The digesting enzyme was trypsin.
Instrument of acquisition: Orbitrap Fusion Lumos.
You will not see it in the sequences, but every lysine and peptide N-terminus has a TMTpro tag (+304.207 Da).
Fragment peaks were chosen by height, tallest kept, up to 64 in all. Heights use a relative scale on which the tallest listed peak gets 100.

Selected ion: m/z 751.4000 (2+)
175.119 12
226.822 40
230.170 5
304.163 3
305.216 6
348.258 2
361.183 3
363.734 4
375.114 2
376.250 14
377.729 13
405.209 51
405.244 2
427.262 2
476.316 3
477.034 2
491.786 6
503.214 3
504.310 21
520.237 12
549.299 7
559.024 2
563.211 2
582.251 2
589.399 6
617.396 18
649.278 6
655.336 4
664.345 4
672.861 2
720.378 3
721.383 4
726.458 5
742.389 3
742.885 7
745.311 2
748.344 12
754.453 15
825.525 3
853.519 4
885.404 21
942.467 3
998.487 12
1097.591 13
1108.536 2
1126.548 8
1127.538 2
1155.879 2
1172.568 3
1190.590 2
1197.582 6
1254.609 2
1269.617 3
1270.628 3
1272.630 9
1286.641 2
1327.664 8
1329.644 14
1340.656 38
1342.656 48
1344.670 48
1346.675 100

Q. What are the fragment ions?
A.
y1 +R: 175.12
y2 +E: 304.16
y3 +T: 405.21
y4 +D: 520.24
y5 +E: 649.28
y6 +V: 748.34
y7 +H: 885.40
y8 +I: 998.49
y9 +Q: 1126.55
b1 +A: 376.25
b2 +Q: 504.31
b3 +I: 617.40
b4 +H: 754.45
b5 +V: 853.52
b5^2: 427.26
b6^2 +E: 491.79
b7 +D: 1097.59
b7^2: 549.30
b9^2 +TE: 664.35
y4-NH3: 503.21
y9-H2O: 1108.54
b9-H2O^2: 655.34
a1: 348.26
a2: 476.32
a3: 589.40
a4: 726.46
a5: 825.53
prec-H2O^2: 742.39
prec-NH3^2: 742.89
whole tag: 305.22

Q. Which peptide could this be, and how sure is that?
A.
1. AQIHVEDTER | almost certain

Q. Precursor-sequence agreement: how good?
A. Expected m/z 751.4001; deviation -0.2 ppm.

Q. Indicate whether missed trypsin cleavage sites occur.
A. Missed cleavages: none.